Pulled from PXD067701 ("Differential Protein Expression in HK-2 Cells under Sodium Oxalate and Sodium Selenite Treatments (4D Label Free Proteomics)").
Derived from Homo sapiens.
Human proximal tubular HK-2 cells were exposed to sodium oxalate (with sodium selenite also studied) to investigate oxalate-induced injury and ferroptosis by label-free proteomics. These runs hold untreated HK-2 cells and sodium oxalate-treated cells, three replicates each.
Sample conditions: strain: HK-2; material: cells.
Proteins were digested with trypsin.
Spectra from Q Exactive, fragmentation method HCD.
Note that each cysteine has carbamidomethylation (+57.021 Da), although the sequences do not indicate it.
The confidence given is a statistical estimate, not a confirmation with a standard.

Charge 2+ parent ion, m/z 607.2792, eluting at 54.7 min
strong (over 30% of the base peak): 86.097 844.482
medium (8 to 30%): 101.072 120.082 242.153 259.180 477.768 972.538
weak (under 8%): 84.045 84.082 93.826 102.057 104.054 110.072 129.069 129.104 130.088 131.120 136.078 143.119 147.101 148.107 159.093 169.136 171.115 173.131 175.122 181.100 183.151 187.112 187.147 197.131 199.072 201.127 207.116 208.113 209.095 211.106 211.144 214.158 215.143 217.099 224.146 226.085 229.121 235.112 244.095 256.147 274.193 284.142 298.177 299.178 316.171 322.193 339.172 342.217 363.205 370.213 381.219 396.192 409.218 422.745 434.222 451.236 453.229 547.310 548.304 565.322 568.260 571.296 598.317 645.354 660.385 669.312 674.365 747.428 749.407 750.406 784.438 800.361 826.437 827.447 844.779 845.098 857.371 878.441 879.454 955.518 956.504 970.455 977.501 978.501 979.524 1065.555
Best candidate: ENLGMTDMFR [good]
Modifications: none
Molecular formula: C50H80N14O17S2
Calculated monoisotopic mass: 1212.5267 Da
Error: +14.1 ppm
Explained intensity: 25%
Bond coverage: 8 of 9
Protein match: Plasminogen activator inhibitor 1 (SERPINE1, P05121)
Position in protein: 314-323
Taxon: Homo sapiens
Ion assignments:
ion	m/z
imm(E-H2O)	84.045
imm(L/I)	86.097
a1	102.057
imm(M)	104.054
imm(F)	120.082
y1	175.122
b2-H2O	226.085
b2	244.095
y2	322.193
b3-H2O	339.172
b4-H2O	396.192
y3	453.229
y4	568.260
y5	669.312
y6	800.361
y7	857.371
y8	970.455